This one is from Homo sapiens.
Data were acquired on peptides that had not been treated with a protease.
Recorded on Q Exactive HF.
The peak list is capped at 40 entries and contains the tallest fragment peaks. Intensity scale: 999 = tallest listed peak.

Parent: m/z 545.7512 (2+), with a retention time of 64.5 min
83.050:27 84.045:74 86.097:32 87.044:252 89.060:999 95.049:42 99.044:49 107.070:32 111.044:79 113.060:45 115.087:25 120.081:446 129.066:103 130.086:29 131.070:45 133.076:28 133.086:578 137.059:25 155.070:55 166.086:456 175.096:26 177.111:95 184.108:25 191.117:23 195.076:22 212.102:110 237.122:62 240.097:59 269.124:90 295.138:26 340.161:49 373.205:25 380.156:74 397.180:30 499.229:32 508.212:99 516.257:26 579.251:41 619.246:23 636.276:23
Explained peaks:
84.045: a1
120.081: Imm-F
166.086: y1
212.102: a2
237.122: y2
240.097: b2
269.124: int PNG
340.161: int QPN
397.180: int QPNG
508.212: b5
579.251: b6
619.246: b7-NH3
636.276: b7
Call: (pyro)-QQPNGAGFAAF [confident]
Formula: C50H67N13O15
Monoisotopic mass: 1089.4880 Da
Mass error: -0.1 ppm
Backbone bonds with an ion: 6 of 10
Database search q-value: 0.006
Neutral mass: 1089.488 Da